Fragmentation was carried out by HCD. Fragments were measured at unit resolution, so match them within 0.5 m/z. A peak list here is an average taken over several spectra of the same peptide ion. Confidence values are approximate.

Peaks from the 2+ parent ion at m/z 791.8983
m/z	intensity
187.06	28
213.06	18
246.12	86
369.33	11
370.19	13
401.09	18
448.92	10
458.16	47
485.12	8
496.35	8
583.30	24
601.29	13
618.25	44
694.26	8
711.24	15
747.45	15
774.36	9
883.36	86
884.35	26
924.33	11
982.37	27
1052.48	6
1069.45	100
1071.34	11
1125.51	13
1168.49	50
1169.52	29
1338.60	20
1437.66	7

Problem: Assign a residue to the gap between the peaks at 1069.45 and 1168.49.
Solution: Observed 99.04, residue mass 99.07, matched to valine (V).

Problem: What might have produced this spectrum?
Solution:
1. LSDVVSVHQC(+57.02)PDVK, firm

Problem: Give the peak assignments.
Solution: 246.12 is y2, 458.16 is y4, 496.35 is b5-H2O, 583.30 is b6-H2O, 601.29 is b6, 618.25 is y5, 883.36 is y7, 884.35 is y7 M+1, 982.37 is y8, 1052.48 is y9-NH3, 1069.45 is y9, 1125.51 is b10, 1168.49 is y10, 1169.52 is y10 M+1